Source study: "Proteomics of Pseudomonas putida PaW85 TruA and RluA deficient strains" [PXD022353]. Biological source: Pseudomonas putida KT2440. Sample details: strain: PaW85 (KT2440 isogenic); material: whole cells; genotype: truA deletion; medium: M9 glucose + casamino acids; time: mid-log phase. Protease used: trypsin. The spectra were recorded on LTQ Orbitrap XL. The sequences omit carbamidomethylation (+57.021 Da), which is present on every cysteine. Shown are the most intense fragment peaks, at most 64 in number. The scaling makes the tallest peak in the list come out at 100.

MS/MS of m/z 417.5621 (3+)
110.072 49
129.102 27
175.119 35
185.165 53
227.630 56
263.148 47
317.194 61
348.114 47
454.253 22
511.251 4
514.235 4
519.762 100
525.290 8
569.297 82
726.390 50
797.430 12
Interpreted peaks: 175.119 (y1) | 317.194 (y3) | 454.253 (y4) | 227.630 (y4++) | 525.290 (y5) | 263.148 (y5++) | 519.762 (y9++) | 569.297 (y10++) | 726.390 (b6) | 797.430 (b7) | 511.251 (y9-NH3++) | 185.165 (a2) | 514.235 (int NRQD) | 110.072 (immonium H)
Top candidate: LVNRQDAHAAR
Assignment confidence: almost certain
Modified residues: none
Calculated monoisotopic mass: 1249.6640 Da
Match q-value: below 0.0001
Protein match: RecBCD enzyme subunit RecD (recD, Q88DZ6)
Position in protein: 430-440
Organism: Pseudomonas putida
Observed mass: 1249.664 Da